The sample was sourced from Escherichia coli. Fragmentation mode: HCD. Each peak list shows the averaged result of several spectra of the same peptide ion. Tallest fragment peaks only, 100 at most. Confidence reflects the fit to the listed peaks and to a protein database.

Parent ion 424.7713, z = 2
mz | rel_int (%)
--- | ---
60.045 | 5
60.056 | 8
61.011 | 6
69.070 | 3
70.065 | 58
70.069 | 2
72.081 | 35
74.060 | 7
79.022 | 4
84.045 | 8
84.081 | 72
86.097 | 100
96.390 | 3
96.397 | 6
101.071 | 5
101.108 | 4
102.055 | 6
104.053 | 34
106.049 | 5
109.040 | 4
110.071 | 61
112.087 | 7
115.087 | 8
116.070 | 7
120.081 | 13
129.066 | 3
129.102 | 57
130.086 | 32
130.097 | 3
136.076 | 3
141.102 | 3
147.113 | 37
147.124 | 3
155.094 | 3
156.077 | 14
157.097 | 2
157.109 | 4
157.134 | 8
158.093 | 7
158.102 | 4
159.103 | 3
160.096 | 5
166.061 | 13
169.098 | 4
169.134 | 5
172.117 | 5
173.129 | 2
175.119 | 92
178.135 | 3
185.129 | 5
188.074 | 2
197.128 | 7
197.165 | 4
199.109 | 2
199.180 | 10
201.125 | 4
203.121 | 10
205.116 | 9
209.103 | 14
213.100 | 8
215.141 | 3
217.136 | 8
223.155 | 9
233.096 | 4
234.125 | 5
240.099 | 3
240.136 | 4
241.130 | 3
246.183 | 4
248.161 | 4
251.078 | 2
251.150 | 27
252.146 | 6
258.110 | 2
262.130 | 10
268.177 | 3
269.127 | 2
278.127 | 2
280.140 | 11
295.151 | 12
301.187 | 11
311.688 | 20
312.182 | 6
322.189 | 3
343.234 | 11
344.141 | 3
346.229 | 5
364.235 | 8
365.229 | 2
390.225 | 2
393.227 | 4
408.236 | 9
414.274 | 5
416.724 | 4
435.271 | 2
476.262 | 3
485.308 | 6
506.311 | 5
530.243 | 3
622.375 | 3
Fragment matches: y1 at 147.11, y2 at 246.18, y3 at 343.23, y4 at 414.27, y5 at 485.31, y6 at 622.38, y6++ at 311.69, b3 at 364.24, b4 at 435.27, b5 at 506.31, y1-H2O at 129.10, y1-NH3 at 130.09, b3-H2O at 346.23, a2 at 199.18, AAP internal at 240.14, HAA internal at 280.14, LHA internal at 322.19, LHAA internal at 393.23, P immonium at 70.07, V immonium at 72.08, K-NH3 immonium at 84.08, L/I immonium at 86.10, K immonium at 101.11, H immonium at 110.07
Best match: LLHAAPVK [0.99]
Elemental formula: C40H69N11O9
Bonds covered: 6 of 7
Residues the ladder does not order: none